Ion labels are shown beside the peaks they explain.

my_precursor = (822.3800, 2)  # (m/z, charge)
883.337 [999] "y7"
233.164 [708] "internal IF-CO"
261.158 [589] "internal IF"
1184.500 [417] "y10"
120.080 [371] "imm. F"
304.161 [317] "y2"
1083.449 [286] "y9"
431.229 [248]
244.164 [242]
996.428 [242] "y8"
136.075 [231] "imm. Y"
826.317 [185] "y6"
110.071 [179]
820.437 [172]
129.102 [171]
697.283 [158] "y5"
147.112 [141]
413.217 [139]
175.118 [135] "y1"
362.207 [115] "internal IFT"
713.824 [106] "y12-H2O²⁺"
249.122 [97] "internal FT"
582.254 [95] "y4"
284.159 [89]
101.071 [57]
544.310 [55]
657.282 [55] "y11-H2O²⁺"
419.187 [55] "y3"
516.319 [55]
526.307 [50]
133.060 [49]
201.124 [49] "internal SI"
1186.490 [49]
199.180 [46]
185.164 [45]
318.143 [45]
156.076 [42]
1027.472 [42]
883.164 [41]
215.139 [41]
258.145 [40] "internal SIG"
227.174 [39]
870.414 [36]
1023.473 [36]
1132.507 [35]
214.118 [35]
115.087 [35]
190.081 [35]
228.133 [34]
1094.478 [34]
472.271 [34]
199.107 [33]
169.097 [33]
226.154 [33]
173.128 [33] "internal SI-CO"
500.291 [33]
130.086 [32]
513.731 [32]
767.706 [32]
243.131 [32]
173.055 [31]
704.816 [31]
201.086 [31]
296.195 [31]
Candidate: (carb)-RIFTSIGEDYDER
Confidence in the match: probable
Mods: carbamylation on the N-terminus
Mass error: -8.1 ppm

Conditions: The sample comes from Homo sapiens. The technique used to fragment the peptides was HCD.